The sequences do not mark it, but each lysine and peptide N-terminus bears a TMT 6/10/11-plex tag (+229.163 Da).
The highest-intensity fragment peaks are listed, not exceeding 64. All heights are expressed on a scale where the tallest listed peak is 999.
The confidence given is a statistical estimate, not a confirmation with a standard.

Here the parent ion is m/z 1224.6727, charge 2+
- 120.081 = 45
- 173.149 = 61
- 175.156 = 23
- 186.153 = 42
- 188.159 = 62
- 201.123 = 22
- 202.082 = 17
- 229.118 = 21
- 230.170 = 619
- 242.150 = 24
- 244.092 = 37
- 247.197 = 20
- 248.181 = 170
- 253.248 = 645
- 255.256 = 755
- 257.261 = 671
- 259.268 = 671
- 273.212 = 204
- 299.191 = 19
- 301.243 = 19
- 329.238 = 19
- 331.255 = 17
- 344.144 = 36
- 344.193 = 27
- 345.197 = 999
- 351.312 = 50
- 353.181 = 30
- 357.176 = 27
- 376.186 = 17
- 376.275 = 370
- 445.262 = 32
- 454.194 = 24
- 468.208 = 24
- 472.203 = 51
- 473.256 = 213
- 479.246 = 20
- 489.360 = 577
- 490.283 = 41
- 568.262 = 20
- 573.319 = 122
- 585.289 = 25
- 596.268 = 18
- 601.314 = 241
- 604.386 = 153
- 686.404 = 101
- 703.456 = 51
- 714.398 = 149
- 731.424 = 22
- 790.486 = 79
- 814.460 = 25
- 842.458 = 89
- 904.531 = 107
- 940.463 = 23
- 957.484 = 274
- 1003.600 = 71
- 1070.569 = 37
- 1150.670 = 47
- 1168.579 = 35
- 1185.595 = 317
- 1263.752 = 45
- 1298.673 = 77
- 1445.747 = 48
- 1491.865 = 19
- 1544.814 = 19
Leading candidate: N(deam)QQLQDLDLFVNSVDLK [50%]; alternatively N(deam)QQLQDLDIFVNSVDIK [50%]
Measured neutral mass: 2447.331 Da
Peak labels for the first candidate:
immonium F: 120.081
internal DL-CO: 201.123
internal NS: 202.082
internal DL: 229.118
cleaved tag: 230.170
internal QL: 242.150
internal QD: 244.092
internal DLD: 344.144
b1: 345.197
internal LQD: 357.176
internal DLF: 376.186
y1: 376.275
a2: 445.262
internal QDLD: 472.203
b2: 473.256
y2: 489.360
a3: 573.319
b3: 601.314
y3: 604.386
a4: 686.404
y4: 703.456
b4: 714.398
y5: 790.486
a5: 814.460
b5: 842.458
y6: 904.531
b6-NH3: 940.463
b6: 957.484
y7: 1003.600
b7: 1070.569
y8: 1150.670
b8-NH3: 1168.579
b8: 1185.595
y9: 1263.752
b9: 1298.673
b10: 1445.747
y11: 1491.865
b11: 1544.814

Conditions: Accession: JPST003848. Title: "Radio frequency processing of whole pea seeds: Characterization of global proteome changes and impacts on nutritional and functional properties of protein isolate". The sample was taken from Lathyrus oleraceus subsp. oleraceus. Conditions of this sample: material: seed protein isolate. The proteins underwent trypsin digestion. For these measurements the instrument was Q Exactive.